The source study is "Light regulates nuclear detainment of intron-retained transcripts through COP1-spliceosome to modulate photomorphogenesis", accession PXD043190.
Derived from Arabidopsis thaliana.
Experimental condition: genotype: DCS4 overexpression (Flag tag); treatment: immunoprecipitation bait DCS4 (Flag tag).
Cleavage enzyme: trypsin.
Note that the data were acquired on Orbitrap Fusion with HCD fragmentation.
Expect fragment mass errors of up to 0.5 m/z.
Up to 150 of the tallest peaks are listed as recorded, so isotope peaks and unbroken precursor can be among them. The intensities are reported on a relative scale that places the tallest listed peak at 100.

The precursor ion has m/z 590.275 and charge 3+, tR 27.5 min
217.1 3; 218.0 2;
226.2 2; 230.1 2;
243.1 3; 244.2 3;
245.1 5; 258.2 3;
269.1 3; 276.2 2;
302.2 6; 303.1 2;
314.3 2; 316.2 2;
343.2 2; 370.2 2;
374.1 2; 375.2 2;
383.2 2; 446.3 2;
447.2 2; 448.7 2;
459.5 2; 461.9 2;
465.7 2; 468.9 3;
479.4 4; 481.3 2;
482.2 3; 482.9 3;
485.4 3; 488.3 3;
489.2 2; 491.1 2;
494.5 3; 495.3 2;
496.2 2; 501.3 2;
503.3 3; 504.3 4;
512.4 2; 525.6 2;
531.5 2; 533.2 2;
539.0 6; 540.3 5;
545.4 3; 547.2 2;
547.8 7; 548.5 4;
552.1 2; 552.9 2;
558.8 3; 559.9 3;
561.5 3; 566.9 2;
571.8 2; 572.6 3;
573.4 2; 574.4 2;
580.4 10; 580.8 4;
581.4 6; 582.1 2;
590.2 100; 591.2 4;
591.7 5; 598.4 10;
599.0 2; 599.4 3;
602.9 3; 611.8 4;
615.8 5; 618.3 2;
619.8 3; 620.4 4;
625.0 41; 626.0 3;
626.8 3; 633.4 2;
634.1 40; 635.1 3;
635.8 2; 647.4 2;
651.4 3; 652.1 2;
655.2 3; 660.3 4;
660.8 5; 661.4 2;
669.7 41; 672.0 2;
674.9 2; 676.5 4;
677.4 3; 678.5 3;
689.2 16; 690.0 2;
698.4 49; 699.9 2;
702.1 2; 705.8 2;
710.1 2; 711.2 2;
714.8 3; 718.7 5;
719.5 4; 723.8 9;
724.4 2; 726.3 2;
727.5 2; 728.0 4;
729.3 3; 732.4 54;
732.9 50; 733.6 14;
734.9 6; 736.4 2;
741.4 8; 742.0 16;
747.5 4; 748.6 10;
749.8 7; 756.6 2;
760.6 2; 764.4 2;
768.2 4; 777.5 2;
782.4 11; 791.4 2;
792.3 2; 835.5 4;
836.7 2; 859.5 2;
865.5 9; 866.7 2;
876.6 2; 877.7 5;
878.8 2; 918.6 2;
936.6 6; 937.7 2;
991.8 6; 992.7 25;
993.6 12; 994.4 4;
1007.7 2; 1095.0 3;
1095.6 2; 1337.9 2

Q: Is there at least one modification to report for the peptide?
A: No modifications to list.

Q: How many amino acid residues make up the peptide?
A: Peptide length = 19 residues.

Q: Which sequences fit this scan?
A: DTEGHGTHTASTAAGSVVA
P(correct): 99%
Competing matches: none found

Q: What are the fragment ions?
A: b2 (217.1) | y6 (503.3) | b10^2+ (504.3) | b11-H2O^2+ (539.0) | b11^2+ (547.8) | b12^2+ (598.4) | b13-H2O^2+ (625.0) | b13^2+ (634.1) | b14^2+ (669.7) | b15-H2O^2+ or b15-NH3^2+ (689.2) | b7 (698.4) | b16-H2O^2+ (732.4) | b16^2+ (741.4) | b9 (936.6) | b9 13C (937.7)